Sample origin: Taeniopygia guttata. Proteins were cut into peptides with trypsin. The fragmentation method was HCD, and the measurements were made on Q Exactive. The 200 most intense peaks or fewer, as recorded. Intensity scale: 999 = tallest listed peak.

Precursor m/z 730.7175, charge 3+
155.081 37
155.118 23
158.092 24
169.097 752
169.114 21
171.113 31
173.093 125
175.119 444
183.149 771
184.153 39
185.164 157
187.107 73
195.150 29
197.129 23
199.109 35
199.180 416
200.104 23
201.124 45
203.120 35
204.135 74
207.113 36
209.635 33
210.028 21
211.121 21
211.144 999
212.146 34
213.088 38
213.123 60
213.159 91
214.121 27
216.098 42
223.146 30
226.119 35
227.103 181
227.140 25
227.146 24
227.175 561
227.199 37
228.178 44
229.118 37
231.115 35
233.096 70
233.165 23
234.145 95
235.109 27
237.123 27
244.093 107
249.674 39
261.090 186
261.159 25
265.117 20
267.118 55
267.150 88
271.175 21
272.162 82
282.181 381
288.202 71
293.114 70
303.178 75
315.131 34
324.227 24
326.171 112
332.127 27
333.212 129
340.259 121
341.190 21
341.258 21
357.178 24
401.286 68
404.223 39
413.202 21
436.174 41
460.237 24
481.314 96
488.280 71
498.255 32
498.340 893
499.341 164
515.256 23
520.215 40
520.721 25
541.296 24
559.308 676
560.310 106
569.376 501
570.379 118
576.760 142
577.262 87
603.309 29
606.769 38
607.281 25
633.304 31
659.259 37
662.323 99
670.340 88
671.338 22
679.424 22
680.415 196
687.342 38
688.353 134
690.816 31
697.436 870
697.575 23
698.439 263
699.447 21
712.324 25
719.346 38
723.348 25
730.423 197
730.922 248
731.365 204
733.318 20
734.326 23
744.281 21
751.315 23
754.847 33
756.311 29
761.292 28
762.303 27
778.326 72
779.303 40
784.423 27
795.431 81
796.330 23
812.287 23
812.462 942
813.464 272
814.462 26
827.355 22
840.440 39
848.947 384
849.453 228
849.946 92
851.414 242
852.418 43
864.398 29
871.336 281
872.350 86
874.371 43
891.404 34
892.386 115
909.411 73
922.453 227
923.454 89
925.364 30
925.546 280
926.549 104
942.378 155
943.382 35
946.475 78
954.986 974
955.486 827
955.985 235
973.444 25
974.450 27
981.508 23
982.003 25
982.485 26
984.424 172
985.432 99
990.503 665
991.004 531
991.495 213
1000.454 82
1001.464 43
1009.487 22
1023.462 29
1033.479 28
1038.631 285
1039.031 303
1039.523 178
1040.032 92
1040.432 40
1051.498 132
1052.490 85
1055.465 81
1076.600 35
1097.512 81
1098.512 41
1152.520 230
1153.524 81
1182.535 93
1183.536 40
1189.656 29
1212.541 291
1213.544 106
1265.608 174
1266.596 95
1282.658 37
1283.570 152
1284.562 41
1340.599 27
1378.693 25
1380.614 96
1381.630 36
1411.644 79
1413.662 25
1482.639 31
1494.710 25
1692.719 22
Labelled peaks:
211.144,b2
954.986,y16(2+)
812.462,y7
498.340,y4
697.436,y6
955.486,y16(2+) isotope
183.149,a2
169.097,int. PA
990.503,y17(2+)
227.175,int. LL
991.004,y17(2+) isotope
569.376,y5
175.119,y1
199.180,int. LL-28
848.947,y14(2+)
282.181,b3
1039.031,y18(2+)
1038.631,y9
925.546,y8
813.464,y7 isotope
698.439,y6 isotope
955.985,y16(2+) 2nd isotope
1152.520,b10
849.453,y14(2+) isotope
680.415,y6-17
1265.608,b11
499.341,y4 isotope
576.760,b10(2+)
570.379,y5 isotope
244.093,int. DQ
926.549,y8 isotope
481.314,y4-17
577.262,b10(2+) isotope
795.431,y7-17
1153.524,b10 isotope
946.475,y16-17(2+)
288.202,y2
401.286,y3
201.124,int. DL-28
228.178,int. LL isotope
216.098,int. DQ-28
249.674,y4(2+)
840.440,y14-17(2+)
184.153,a2 isotope
213.088,int. PD
229.118,int. DL
212.146,b2 isotope
315.131,int. DQA
633.304,b11(2+)
756.311,int. PDEREE
784.423,y13(2+)
814.462,y7 2nd isotope
982.003,y17-18(2+) isotope
1378.693,b12
158.092,y1-17
357.178,int. LDQ
324.227,int. PLL
981.508,y17-18(2+)
200.104,int. QA
699.447,y6 2nd isotope
271.175,y2-17
Best match: LPAPDEREEDLLDQAPLLR, 99%
Mods: none | Error: -1.0 ppm | Matched intensity: 61% | Bond coverage: 14 of 18 | Protein: Ferredoxin-2, mitochondrial (FDX2, A0A674HC70) | Position in protein: 269-287